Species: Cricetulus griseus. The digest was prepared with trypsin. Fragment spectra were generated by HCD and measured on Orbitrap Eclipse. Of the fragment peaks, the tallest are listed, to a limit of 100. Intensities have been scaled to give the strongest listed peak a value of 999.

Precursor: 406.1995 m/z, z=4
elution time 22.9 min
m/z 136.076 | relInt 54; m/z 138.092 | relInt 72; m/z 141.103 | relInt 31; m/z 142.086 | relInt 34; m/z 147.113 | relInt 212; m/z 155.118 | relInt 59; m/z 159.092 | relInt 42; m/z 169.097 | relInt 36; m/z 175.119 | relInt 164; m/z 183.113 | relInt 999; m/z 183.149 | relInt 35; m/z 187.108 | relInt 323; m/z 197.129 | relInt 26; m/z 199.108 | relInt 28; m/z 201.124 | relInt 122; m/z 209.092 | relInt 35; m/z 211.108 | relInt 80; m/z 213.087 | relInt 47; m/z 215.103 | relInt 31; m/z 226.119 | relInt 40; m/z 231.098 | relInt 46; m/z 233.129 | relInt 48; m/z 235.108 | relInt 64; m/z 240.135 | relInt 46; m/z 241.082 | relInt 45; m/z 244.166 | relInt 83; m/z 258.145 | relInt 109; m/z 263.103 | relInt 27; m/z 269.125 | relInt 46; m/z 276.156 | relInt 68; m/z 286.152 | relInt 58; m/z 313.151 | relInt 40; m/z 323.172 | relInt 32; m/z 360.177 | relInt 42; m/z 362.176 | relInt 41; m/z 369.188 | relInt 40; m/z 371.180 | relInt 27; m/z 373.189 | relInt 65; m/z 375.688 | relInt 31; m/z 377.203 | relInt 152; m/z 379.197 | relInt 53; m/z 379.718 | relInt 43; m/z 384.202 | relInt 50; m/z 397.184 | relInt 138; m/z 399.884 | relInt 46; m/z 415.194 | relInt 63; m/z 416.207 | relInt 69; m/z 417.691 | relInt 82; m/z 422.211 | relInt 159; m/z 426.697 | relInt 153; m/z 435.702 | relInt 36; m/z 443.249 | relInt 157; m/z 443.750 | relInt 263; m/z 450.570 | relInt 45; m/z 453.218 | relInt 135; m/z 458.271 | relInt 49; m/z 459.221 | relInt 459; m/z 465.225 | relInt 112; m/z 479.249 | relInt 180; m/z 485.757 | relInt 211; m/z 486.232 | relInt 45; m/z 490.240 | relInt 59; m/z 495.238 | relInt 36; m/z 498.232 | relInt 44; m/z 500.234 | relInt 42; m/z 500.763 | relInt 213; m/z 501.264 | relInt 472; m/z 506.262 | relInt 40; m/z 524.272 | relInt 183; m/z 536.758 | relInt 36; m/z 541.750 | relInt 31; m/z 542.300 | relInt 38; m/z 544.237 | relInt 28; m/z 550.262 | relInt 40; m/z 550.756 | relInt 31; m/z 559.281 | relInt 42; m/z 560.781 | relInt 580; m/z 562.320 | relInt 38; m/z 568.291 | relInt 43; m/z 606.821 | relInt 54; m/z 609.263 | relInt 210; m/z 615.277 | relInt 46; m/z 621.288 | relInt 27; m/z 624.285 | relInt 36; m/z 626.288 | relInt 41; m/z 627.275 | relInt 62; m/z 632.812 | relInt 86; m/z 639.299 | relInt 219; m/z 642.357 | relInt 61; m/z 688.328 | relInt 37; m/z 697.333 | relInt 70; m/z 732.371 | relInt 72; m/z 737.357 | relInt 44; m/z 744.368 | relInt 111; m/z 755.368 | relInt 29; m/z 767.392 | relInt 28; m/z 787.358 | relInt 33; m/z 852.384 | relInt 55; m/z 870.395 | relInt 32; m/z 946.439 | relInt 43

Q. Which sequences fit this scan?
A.
  EVEERPDKDFTEK | 0.99

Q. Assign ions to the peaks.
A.
y1	147.113
a2	201.124
b2-18	211.108
y2-18	258.145
y2	276.156
b5-18(2+)	313.151
y3-17	360.177
int(RPD)	369.188
y6-17(2+)	375.688
y3	377.203
y9(3+)	379.197
y6(2+)	384.202
int(EER-18)	397.184
int(EER)	415.194
y10(3+)	422.211
y11(3+)	465.225
y8(2+)	490.240
int(ERPD)	498.232
y4-18	506.262
y4	524.272
y9-18(2+)	559.281
y9(2+)	568.291
y5-18	621.288
y10(2+)	632.812
y5	639.299
y11-18(2+)	688.328
y11(2+)	697.333
y6	767.392